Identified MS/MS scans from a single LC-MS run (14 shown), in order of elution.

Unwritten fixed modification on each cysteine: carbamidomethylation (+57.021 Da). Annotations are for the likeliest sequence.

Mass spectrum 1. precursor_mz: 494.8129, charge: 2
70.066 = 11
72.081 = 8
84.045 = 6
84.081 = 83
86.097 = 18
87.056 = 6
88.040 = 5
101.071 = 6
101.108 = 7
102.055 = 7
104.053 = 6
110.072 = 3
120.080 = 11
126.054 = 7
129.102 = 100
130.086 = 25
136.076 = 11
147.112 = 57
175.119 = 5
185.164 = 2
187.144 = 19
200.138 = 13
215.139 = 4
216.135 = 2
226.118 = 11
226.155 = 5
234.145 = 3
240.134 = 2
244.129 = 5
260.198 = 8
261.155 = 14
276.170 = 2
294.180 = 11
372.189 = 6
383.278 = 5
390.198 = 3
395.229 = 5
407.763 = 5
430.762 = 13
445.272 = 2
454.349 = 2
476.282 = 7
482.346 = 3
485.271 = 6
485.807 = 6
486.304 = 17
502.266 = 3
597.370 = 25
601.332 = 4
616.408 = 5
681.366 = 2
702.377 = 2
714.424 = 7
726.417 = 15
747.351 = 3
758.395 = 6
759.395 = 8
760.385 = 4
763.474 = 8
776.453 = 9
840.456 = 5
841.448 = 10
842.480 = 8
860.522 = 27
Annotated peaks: 129.102 (y(1)-H2O), 84.081 (imm. K-NH3), 147.112 (y(1)), 860.522 (y(7)), 130.086 (y(1)-NH3), 86.097 (imm. L/I), 486.304 (p-NH3²⁺), 430.762 (y(7)²⁺), 70.066 (imm. P), 120.080 (imm. F), 72.081 (imm. V), 260.198 (y(2)), 763.474 (y(6)), 101.108 (a(1)), 714.424 (internal PFKEVI), 102.055 (imm. E), 84.045 (imm. E-H2O), 485.807 (p-H2O²⁺), 616.408 (y(5)), 226.155 (b(2)), 601.332 (internal PFKEV), 502.266 (internal PFKE)
Candidate sequences: {"KPFKEVIK": "high, 99%"}
Modifications: none | Bonds covered: 5 of 7
Another precursor seems to contribute: RIIVDENK (2+), giving 261.155 (y(2)), 383.278 (b(3)), 390.198 (y(3)), 482.346 (b(4)), 597.370 (b(5)), 726.417 (b(6)), 840.456 (b(7))

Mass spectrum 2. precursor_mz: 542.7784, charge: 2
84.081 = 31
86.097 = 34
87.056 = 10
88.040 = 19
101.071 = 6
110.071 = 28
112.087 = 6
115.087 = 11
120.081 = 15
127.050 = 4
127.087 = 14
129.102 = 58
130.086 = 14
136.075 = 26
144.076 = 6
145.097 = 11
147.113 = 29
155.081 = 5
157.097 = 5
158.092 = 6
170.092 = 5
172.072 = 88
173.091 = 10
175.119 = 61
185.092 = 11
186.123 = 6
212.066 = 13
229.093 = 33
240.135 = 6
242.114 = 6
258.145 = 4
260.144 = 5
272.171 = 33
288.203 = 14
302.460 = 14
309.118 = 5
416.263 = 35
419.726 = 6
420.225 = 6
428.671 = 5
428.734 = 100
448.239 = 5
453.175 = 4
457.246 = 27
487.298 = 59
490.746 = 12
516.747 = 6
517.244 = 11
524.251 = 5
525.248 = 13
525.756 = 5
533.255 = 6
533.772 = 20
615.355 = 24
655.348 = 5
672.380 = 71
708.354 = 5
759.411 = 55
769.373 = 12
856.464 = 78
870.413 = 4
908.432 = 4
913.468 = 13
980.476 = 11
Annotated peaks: 428.734 (y(9)²⁺), 172.072 (b(2)), 856.464 (y(9)), 672.380 (y(7)), 175.119 (y(1)), 487.298 (y(5)), 759.411 (y(8)), 416.263 (y(4)), 86.097 (imm. L/I), 229.093 (b(3)), 457.246 (y(10)²⁺), 615.355 (y(6)), 533.772 (p-H2O²⁺), 127.087 (internal GP-CO), 288.203 (y(2)), 212.066 (b(3)-NH3), 185.092 (internal PS), 87.056 (a(1)), 144.076 (a(2)), 101.071 (imm. Q), 420.225 (y(9)-NH3²⁺), 419.726 (y(9)-H2O²⁺), 158.092 (y(1)-NH3), 112.087 (imm. R-NH3), 242.114 (internal GPS), 448.239 (y(10)-H2O²⁺), 155.081 (internal GP), 309.118 (b(4)-NH3), 655.348 (y(7)-NH3), 157.097 (internal PS-CO), 453.175 (b(6)-NH3)
Candidate sequences: {"NGGPSGQAGAIR": "high, 99%"}
Modifications: none | Bonds covered: 9 of 11

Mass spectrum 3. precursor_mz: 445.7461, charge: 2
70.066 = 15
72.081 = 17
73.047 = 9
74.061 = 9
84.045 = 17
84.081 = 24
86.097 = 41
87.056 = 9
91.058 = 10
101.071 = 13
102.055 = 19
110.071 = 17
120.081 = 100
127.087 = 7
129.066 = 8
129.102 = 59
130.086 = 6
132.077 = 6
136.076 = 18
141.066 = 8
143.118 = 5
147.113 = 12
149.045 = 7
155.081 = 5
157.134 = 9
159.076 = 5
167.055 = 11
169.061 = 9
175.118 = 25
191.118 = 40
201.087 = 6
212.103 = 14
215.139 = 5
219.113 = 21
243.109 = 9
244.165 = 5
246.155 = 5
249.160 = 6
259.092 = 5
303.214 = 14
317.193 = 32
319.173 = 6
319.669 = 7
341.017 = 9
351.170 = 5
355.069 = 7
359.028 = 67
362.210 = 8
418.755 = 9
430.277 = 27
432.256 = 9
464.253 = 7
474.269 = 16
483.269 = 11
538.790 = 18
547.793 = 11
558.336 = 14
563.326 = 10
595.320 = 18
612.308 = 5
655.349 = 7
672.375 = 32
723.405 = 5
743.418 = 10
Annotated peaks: 120.081 (imm. F), 86.097 (imm. L/I), 191.118 (a(2)), 317.193 (y(3)), 672.375 (y(6)), 430.277 (y(4)), 175.118 (y(1)), 219.113 (b(2)), 84.045 (imm. Q-NH3), 558.336 (y(5)), 101.071 (imm. Q), 743.418 (y(7)), 87.056 (imm. N), 655.349 (y(6)-NH3), 246.155 (y(2))
Candidate sequences: {"FANQIAAR": "high, 99%"}
Modifications: none | Bonds covered: 7 of 7

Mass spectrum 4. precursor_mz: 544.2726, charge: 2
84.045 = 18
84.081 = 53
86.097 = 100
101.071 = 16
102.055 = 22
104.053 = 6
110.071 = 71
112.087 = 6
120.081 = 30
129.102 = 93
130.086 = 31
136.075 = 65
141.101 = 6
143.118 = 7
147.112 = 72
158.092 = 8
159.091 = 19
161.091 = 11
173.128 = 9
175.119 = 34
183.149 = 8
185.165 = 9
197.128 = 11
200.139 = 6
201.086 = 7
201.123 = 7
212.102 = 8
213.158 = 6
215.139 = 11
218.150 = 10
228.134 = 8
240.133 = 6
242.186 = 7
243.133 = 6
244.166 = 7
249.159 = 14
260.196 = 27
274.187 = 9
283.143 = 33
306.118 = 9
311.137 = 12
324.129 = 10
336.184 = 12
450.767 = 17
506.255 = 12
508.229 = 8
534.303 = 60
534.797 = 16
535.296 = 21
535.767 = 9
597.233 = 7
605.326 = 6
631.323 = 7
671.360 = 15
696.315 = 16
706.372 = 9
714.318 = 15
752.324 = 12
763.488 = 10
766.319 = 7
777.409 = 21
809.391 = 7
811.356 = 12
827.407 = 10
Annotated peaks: 129.102 (y(1)-H2O), 147.112 (y(1)), 136.075 (imm. Y), 84.081 (imm. K-NH3), 283.143 (a(2)), 130.086 (y(1)-NH3), 120.081 (imm. F), 777.409 (y(9)), 506.255 (y(6)), 311.137 (b(2)), 706.372 (y(8)), 605.326 (y(7))
Candidate sequences: {"YFATVGGSASK": "fairly high, 95%"}
Modifications: none | Bonds covered: 5 of 10

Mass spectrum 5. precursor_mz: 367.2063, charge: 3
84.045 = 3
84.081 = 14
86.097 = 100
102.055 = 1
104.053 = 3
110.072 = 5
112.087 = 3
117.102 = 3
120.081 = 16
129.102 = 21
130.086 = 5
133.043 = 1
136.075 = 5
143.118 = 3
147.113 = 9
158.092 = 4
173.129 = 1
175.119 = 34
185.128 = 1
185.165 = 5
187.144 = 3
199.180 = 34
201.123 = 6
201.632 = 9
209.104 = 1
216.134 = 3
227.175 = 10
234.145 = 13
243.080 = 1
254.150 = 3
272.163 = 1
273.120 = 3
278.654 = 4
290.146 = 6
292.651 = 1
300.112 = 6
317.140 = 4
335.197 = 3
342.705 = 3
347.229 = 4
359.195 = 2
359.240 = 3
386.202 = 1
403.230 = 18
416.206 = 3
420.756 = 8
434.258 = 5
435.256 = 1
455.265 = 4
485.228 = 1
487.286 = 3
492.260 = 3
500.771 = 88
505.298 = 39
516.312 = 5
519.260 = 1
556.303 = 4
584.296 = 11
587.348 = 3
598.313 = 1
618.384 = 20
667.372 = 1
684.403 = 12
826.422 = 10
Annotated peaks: 86.097 (imm. L/I), 500.771 (y(8)²⁺), 175.119 (y(1)), 199.180 (internal IL-CO), 403.230 (y(3)), 684.403 (y(6)), 584.296 (b(5)), 227.175 (internal IL), 420.756 (y(7)²⁺), 290.146 (y(2)), 516.312 (y(4)), 317.140 (internal CR), 158.092 (y(1)-NH3), 556.303 (a(5)), 112.087 (imm. R-NH3), 273.120 (y(2)-NH3), 416.206 (b(3)), 587.348 (y(5)), 492.260 (y(8)-NH3²⁺), 342.705 (y(6)²⁺), 386.202 (y(3)-NH3), 485.228 (internal CRPA), 133.043 (imm. C(cam)), 292.651 (b(5)²⁺), 185.128 (internal AI), 667.372 (y(6)-NH3)
Candidate sequences: {"VCRPAILDR": "high, 99%"}
Modifications: only the fixed ones | Bonds covered: 8 of 8

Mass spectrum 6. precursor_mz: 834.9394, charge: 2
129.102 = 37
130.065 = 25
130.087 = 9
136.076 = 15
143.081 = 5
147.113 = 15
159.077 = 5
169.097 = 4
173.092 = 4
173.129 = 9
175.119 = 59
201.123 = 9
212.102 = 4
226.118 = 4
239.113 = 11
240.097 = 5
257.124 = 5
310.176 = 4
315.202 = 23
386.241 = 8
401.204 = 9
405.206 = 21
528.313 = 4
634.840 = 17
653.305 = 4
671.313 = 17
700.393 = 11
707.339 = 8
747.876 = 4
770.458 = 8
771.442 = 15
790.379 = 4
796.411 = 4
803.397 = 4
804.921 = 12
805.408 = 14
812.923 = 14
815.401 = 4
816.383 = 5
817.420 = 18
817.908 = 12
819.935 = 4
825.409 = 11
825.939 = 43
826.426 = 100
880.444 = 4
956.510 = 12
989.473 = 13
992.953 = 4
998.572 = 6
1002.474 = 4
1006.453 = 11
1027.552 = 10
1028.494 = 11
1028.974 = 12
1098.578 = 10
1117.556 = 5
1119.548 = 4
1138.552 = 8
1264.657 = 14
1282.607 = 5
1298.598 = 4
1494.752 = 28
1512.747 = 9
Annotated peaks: 826.426 (p-NH3²⁺), 175.119 (y(1)), 825.939 (p-H2O²⁺), 1494.752 (b(13)), 405.206 (y(3)), 671.313 (y(5)), 634.840 (y(10)²⁺), 1264.657 (b(11)), 401.204 (b(4)), 173.129 (a(2)), 201.123 (b(2)), 1138.552 (y(9)-NH3), 998.572 (b(9)), 159.077 (internal SA), 747.876 (b(13)²⁺), 653.305 (y(5)-H2O)
Candidate sequences: {"LSAELSQLRHETER": "fairly high, 90%"}
Modifications: none | Bonds covered: 5 of 13

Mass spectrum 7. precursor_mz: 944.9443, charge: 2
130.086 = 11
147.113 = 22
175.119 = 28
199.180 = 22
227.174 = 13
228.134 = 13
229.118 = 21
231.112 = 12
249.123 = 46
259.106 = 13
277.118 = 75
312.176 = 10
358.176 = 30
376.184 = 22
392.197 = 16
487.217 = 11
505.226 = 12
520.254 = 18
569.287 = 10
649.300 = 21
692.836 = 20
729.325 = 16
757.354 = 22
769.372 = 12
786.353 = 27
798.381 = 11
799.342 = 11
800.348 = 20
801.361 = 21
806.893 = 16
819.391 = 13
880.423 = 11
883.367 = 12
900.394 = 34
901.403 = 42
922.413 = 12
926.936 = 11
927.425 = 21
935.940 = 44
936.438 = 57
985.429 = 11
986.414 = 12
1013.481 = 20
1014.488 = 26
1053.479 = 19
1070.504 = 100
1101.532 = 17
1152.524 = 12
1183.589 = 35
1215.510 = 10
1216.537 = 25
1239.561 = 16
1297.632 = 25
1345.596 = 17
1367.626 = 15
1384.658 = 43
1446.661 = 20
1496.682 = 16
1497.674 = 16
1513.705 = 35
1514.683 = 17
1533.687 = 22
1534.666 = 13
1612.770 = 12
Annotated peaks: 1070.504 (y(9)), 277.118 (b(2)), 936.438 (p-NH3²⁺), 249.123 (a(2)), 935.940 (p-H2O²⁺), 1384.658 (y(12)), 1183.589 (y(10)), 1513.705 (y(13)), 900.394 (y(7)), 358.176 (b(3)-H2O), 786.353 (y(6)), 1297.632 (y(11)), 376.184 (b(3)), 147.113 (y(1)), 757.354 (y(13)²⁺), 229.118 (internal VE), 649.300 (y(5)), 692.836 (y(12)²⁺), 1013.481 (y(8)), 1053.479 (y(9)-NH3), 520.254 (y(4)), 1497.674 (b(13)), 392.197 (y(3)), 1496.682 (y(13)-NH3), 806.893 (y(14)²⁺), 1367.626 (y(12)-NH3), 259.106 (b(2)-H2O), 228.134 (internal NL), 819.391 (b(7)), 505.226 (b(4)), 883.367 (y(7)-NH3), 1612.770 (y(14)), 130.086 (y(1)-NH3), 487.217 (b(4)-H2O), 880.423 (y(15)²⁺), 798.381 (y(14)-NH3²⁺)
Candidate sequences: {"EFVESNLGLNHEQNMK": "high, 99%"}
Modifications: none | Bonds covered: 14 of 15

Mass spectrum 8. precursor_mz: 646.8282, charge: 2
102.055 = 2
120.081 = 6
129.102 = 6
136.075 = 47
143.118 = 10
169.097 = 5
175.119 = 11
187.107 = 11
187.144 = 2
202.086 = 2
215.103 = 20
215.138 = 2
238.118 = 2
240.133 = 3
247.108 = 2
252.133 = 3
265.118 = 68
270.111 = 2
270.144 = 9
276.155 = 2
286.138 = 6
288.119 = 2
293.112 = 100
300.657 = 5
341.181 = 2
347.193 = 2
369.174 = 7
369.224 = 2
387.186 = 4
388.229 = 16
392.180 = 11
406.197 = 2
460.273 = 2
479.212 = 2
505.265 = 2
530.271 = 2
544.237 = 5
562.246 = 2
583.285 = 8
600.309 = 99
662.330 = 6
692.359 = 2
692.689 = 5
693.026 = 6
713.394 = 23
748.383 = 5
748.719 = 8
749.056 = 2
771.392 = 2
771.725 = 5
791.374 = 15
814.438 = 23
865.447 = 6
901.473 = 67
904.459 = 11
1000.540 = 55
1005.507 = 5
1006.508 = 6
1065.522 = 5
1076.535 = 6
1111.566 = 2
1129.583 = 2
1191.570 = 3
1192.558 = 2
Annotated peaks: 293.112 (b(2)), 600.309 (y(5)), 265.118 (a(2)), 901.473 (y(8)), 1000.540 (y(9)), 136.075 (imm. Y), 814.438 (y(7)), 713.394 (y(6)), 388.229 (y(3)), 392.180 (b(3)), 187.107 (internal VS), 175.119 (y(1)), 583.285 (y(5)-NH3), 300.657 (y(5)²⁺), 169.097 (internal VS-H2O), 187.144 (internal TI-CO), 1129.583 (y(10)), 102.055 (imm. E), 1111.566 (y(10)-H2O), 215.138 (internal TI), 479.212 (b(4)), 562.246 (b(5)-H2O)
Candidate sequences: {"YEVSTIPDNVR": "high, 99%"}
Modifications: none | Bonds covered: 8 of 10

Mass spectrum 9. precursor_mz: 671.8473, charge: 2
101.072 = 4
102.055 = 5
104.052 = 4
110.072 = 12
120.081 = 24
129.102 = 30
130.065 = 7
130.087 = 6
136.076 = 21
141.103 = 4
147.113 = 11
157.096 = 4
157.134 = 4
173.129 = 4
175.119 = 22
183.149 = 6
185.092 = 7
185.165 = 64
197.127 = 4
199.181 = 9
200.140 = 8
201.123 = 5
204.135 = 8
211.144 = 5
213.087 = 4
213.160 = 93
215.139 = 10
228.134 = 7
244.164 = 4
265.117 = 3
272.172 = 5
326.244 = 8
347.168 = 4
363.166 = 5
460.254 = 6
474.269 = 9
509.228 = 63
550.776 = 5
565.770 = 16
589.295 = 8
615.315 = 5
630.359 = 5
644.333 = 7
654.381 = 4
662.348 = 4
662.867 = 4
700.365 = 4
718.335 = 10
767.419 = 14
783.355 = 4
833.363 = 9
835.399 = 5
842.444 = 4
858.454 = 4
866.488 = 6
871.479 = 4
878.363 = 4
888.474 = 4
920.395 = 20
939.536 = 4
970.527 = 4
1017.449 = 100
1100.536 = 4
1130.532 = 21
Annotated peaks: 1017.449 (y(9)), 213.160 (b(2)), 185.165 (a(2)), 509.228 (y(9)²⁺), 175.119 (y(1)), 1130.532 (y(10)), 920.395 (y(8)), 565.770 (y(10)²⁺), 718.335 (y(6)), 833.363 (y(7)), 589.295 (y(5)), 326.244 (b(3)), 185.092 (internal PS), 460.254 (y(4)), 183.149 (internal LP-CO), 102.055 (imm. E), 211.144 (internal LP), 347.168 (y(3)), 157.096 (internal PS-CO)
Candidate sequences: {"VILPSDEELGDR": "high, 99%"}
Modifications: none | Bonds covered: 9 of 11

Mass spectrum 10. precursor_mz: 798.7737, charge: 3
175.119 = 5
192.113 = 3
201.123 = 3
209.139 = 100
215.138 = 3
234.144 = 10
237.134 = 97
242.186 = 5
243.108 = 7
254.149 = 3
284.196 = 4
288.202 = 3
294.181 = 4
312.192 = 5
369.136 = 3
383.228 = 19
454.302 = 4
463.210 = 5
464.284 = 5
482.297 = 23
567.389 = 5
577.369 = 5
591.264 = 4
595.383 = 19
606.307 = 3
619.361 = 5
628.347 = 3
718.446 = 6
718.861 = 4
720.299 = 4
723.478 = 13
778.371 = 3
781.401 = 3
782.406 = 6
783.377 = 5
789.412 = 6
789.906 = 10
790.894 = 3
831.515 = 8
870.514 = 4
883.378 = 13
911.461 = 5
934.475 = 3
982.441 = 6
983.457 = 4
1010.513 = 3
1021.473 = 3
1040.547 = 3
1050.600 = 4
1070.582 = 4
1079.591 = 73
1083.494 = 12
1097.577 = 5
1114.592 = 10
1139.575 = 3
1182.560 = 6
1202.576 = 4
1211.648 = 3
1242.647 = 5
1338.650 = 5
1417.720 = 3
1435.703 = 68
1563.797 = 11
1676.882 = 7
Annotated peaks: 209.139 (a(2)), 237.134 (b(2)), 1079.591 (y(21)²⁺), 1435.703 (y(14)), 482.297 (internal PTLAV), 383.228 (internal PTLA), 595.383 (internal PTLAVL), 883.378 (y(8)), 1083.494 (y(10)), 1563.797 (y(15)), 234.144 (y(2)), 243.108 (internal QGG), 1676.882 (y(16)), 1182.560 (y(11)), 782.406 (y(15)²⁺), 982.441 (y(9)), 242.186 (internal LK), 1338.650 (y(13)), 463.210 (y(5)), 619.361 (b(6)), 312.192 (internal PTL), 1070.582 (y(21)-H2O²⁺), 294.181 (internal PTL-H2O), 284.196 (internal LAV), 254.149 (internal PGV), 215.138 (internal TL), 201.123 (internal VT)
Candidate sequences: {"HVPTLAVLKPGVVTVYEQGGDSK": "high, 99%"}
Modifications: none | Bonds covered: 12 of 22

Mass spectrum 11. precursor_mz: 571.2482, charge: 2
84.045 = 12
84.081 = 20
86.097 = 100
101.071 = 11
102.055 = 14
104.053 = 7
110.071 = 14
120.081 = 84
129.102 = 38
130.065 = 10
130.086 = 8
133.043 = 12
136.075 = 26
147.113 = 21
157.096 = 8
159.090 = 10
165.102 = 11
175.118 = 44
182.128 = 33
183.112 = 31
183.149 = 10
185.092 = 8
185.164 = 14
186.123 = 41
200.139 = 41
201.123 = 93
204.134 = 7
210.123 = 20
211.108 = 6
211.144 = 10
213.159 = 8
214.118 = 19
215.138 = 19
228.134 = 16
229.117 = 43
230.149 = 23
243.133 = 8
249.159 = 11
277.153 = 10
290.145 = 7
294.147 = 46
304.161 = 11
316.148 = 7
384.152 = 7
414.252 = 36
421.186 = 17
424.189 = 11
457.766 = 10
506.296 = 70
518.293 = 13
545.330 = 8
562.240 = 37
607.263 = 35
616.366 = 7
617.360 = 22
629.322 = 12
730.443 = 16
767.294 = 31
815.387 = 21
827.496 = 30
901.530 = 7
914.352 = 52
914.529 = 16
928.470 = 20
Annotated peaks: 120.081 (imm. F), 175.118 (y(1)), 200.139 (a(2)), 562.240 (p-H2O²⁺), 607.263 (y(4)), 767.294 (y(5)), 210.123 (b(2)-H2O), 421.186 (y(3)), 228.134 (b(2)), 84.045 (imm. Q-NH3), 133.043 (imm. C(cam)), 101.071 (a(1)), 159.090 (imm. W), 290.145 (y(2)), 384.152 (y(5)²⁺), 104.053 (imm. M), 211.108 (b(2)-NH3)
Candidate sequences: {"QVFCWMDR": "high, 99%"}
Modifications: only the fixed ones | Bonds covered: 6 of 7

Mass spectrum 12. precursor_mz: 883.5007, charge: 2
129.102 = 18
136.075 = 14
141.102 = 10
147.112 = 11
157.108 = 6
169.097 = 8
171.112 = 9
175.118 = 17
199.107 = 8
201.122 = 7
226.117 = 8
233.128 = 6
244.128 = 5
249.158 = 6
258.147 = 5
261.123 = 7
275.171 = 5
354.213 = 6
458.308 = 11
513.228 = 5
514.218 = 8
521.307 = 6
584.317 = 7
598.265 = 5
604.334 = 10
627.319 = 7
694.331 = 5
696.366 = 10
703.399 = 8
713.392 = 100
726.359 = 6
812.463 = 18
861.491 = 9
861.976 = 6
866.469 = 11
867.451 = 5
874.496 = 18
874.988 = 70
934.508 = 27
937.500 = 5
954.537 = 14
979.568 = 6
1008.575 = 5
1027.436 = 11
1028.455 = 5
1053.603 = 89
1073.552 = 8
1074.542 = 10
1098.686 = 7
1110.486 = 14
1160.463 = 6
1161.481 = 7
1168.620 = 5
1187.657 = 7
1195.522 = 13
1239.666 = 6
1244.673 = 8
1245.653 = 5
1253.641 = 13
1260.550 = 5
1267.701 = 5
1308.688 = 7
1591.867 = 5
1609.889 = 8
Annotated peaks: 713.392 (b(7)), 1053.603 (y(10)), 874.988 (p-NH3²⁺), 874.496 (p-H2O²⁺), 812.463 (b(8)), 175.118 (y(1)), 954.537 (y(9)), 458.308 (y(4)), 696.366 (b(7)-NH3), 171.112 (internal LG), 1609.889 (y(16)), 1308.688 (b(13)), 157.108 (y(1)-H2O), 1591.867 (b(16)), 1168.620 (y(11)), 1008.575 (b(10)), 937.500 (y(9)-NH3), 1267.701 (y(12))
Candidate sequences: {"RTGAIVDVPVGNELLGR": "high, 99%"}
Modifications: none | Bonds covered: 8 of 16

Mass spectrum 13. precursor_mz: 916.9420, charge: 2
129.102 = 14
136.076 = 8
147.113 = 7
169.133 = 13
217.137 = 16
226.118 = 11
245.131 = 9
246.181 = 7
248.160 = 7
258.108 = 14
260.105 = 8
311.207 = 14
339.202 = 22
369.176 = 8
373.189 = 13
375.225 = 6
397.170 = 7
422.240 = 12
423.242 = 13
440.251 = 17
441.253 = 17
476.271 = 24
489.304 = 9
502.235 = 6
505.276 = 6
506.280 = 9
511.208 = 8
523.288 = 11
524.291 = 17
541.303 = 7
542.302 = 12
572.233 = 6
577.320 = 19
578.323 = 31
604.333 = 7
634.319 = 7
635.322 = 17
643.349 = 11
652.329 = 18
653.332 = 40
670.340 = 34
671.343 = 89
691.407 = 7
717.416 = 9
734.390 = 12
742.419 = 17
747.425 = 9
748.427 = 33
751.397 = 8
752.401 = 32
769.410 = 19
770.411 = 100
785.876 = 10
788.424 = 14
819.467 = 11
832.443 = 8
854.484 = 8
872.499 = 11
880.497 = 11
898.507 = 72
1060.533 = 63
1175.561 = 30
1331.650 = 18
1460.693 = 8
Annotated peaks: 1060.533 (y(9)), 1175.561 (y(10)), 1331.650 (y(12)), 217.137 (a(2)), 129.102 (y(1)-H2O), 373.189 (b(3)), 785.876 (y(14)-H2O²⁺), 489.304 (y(4)), 717.416 (y(6)), 245.131 (b(2)), 832.443 (y(7)), 1460.693 (y(13)), 147.113 (y(1)), 604.333 (y(5)), 248.160 (y(2)), 502.235 (b(4))
Candidate sequences: {"LMQEGVDPMDLDQLTK": "high, 99%"}
Modifications: none | Bonds covered: 11 of 15

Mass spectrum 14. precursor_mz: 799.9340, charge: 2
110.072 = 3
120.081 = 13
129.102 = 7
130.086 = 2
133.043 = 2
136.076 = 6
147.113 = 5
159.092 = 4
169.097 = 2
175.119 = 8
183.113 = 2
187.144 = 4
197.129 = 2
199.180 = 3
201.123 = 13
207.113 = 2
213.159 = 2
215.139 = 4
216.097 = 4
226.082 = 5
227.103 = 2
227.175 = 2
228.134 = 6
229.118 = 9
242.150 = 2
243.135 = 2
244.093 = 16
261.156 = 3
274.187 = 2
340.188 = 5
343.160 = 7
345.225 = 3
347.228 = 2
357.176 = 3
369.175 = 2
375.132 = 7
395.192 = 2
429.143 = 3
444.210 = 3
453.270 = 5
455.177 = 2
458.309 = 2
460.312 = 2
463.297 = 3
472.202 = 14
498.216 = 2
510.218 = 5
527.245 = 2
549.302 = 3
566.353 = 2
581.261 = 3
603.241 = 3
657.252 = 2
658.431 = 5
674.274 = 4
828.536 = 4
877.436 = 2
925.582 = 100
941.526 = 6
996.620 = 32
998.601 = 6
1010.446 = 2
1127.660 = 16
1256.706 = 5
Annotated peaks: 925.582 (y(9)), 996.620 (y(10)), 244.093 (internal NE), 1127.660 (y(11)), 472.202 (b(4)), 201.123 (a(2)), 229.118 (b(2)), 175.119 (y(1)), 375.132 (internal NEM), 343.160 (b(3)), 228.134 (internal LN), 1256.706 (y(12)), 226.082 (internal NE-H2O), 658.431 (y(6)), 216.097 (internal NE-CO), 828.536 (y(8)), 674.274 (b(6)), 463.297 (y(9)²⁺), 199.180 (internal IL-CO), 444.210 (a(4)), 603.241 (b(5)), 345.225 (y(3)), 357.176 (internal LNE), 657.252 (b(6)-NH3), 227.175 (internal IL), 455.177 (b(4)-NH3), 169.097 (internal AP), 458.309 (y(4)), 1010.446 (b(10)-H2O), 274.187 (y(2))
Candidate sequences: {"DLNEMAPGLSILAVR": "high, 99%"}
Modifications: none | Bonds covered: 11 of 14

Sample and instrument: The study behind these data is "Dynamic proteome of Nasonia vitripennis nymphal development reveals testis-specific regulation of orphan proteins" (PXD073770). The sample was obtained from Nasonia vitripennis. Digest: trypsin. Instrument for these spectra: Q Exactive HF.